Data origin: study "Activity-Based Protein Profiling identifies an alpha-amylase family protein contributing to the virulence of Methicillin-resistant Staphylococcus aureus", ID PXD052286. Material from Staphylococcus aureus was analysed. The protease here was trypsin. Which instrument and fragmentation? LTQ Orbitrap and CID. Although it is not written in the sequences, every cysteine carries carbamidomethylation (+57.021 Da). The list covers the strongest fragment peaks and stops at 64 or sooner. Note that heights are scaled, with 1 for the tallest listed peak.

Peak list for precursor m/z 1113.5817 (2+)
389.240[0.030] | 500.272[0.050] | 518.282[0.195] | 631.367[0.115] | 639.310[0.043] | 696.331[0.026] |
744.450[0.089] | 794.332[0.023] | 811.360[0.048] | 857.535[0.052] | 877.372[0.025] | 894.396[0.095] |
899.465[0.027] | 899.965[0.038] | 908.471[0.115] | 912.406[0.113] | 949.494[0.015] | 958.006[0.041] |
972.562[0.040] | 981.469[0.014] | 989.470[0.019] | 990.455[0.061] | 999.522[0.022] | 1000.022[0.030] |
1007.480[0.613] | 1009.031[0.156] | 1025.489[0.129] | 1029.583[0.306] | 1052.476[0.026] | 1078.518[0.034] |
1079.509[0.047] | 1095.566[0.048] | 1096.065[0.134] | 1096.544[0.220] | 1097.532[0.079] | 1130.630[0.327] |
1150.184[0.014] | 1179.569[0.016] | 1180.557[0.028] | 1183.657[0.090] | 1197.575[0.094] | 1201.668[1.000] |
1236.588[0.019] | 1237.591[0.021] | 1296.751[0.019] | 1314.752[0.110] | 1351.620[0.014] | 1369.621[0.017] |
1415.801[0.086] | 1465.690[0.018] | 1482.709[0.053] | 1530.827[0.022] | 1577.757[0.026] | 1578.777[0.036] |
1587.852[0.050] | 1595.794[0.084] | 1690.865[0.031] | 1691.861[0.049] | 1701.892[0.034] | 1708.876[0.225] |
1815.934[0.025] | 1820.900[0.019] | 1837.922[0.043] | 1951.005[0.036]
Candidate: [Gln->pyro-Glu]-QVTVNNGDTIATGDLLIEIEK, high
Error: +2.8 ppm
Cleavages seen: 17 of 20
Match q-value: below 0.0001
Protein: Pyruvate carboxylase (pycA, A0A0H3JRU9)
Position in protein: 1127-1147
Precursor neutral mass: 2225.149 Da
Residues the ladder does not order: Q1-T3, E20-K21
Fragment ions: 389.240 = y3+ | 500.272 = y4-H2O+ | 518.282 = y4+ | 631.367 = y5+ | 639.310 = b6+ | 696.331 = b7+ | 744.450 = y6+ | 794.332 = b8-NH3+ | 811.360 = b8+ | 857.535 = y7+ | 894.396 = b9-H2O+ | 899.465 = y17-H2O++ | 899.965 = y17-NH3++ | 908.471 = y17++ | 912.406 = b9+ | 949.494 = y18-NH3++ | 958.006 = y18++ | 972.562 = y8+ | 999.522 = y19-H2O++ | 1000.022 = y19-NH3++ | 1007.480 = b10-H2O+ | 1025.489 = b10+ | 1029.583 = y9+ | 1078.518 = b11-H2O+ | 1079.509 = b11-NH3+ | 1130.630 = y10+ | 1179.569 = b12-H2O+ | 1180.557 = b12-NH3+ | 1183.657 = y11-H2O+ | 1197.575 = b12+ | 1201.668 = y11+ | 1236.588 = b13-H2O+ | 1237.591 = b13-H2O+ iso1 | 1296.751 = y12-H2O+ | 1314.752 = y12+ | 1351.620 = b14-H2O+ | 1369.621 = b14+ | 1415.801 = y13+ | 1465.690 = b15-NH3+ | 1482.709 = b15+ | 1530.827 = y14+ | 1578.777 = b16-NH3+ | 1587.852 = y15+ | 1595.794 = b16+ | 1690.865 = b17-H2O+ | 1691.861 = b17-NH3+ | 1701.892 = y16+ | 1708.876 = b17+ | 1815.934 = y17+ | 1820.900 = b18-NH3+ | 1837.922 = b18+ | 1951.005 = b19+